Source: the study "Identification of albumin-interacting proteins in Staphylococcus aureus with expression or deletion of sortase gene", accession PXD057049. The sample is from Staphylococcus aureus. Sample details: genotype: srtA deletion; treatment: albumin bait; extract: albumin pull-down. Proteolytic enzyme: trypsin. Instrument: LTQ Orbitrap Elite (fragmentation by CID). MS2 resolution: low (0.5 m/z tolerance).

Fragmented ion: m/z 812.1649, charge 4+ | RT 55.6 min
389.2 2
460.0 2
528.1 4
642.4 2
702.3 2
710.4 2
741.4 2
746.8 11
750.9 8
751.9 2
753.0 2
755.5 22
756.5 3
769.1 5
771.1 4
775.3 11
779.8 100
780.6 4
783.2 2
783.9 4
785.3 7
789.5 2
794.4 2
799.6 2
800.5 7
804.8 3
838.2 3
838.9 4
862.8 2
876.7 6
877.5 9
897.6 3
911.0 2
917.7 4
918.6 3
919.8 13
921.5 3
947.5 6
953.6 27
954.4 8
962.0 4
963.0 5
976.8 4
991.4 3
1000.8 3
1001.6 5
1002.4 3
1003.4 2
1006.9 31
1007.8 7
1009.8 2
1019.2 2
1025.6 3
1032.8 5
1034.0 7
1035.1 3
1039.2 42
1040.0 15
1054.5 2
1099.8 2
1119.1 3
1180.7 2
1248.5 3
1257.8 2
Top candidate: MPC[+57.0215]TEDYLSLILNRLC[+57.0215]VLHEKTPVSEK [0.99]
Calculated monoisotopic mass: 3244.6294 Da
Taxon: Bos taurus
Order not fixed by the main ion series: E5-L18, H19-K27
Peak labels: 1054.5 y9, 919.8 y23^3, 1006.9 y25^3, 1039.2 y26^3, 389.2 b3, 642.4 y6-H2O